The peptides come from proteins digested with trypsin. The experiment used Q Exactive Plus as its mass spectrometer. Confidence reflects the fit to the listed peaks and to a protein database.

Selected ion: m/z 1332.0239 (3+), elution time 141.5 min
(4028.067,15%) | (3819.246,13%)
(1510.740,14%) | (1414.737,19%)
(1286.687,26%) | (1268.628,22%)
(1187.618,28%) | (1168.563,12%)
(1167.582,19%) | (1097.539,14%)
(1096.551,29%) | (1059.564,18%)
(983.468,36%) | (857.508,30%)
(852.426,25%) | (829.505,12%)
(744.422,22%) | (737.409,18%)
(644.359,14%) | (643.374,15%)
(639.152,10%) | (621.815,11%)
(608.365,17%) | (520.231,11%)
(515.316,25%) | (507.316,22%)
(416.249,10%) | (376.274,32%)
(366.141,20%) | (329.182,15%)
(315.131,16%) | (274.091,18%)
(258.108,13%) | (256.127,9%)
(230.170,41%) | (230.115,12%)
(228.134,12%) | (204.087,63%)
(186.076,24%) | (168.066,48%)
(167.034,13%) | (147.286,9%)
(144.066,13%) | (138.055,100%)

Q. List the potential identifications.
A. [TMT6plex]-WVQTLSDQVQEGVLNTQVTQELTALMDETMK[TMT6plex]
Match confidence: very strong

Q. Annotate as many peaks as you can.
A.
376.274	y_1
507.316	y_2
608.365	y_3
737.409	y_4
852.426	y_5
983.468	y_6
1096.551	y_7
1167.582	y_8
1268.628	y_9
1510.740	y_11
416.249	b_1
515.316	b_2
643.374	b_3
744.422	b_4
857.508	b_5
1059.564	b_7
1187.618	b_8
1286.687	b_9
1414.737	b_10
829.505	a_5
228.134	internal VQ
258.108	internal QE
315.131	internal QEG
329.182	internal VQT
230.170	cleaved tag

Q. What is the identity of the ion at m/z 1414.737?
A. m/z 1414.737 represents b_10, namely the first 10 residues (WVQTLSDQVQ), charge 1+.

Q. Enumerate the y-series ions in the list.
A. y1, y2, y3, y4, y5, y6, y7, y8, y9 and y11.

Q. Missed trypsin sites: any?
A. No missed sites.

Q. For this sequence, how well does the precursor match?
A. Since the calculated m/z is 1332.0233, the error works out to +0.5 ppm.